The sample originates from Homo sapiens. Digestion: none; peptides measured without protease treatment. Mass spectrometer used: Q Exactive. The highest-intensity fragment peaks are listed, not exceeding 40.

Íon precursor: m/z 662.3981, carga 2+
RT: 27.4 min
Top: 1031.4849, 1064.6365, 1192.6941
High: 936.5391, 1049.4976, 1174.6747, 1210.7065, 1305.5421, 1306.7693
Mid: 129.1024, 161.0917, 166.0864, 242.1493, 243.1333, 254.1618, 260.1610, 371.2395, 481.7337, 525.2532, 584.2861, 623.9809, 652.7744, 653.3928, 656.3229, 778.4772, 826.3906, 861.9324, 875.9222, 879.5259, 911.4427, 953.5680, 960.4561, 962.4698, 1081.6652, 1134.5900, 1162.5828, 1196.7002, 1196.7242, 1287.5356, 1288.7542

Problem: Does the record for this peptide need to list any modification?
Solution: The answer is no.

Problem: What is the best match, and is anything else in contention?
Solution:
#1 KPRPLWTGKQI | firm

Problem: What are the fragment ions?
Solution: b9 1064.64, b10 1192.69, b10-H2O 1174.67, b8 936.54, y2-H2O 242.15, y2-NH3 243.13, parent-H2O++ 653.39, y2 260.16, b6 778.48, b7 879.53, int. PR 254.16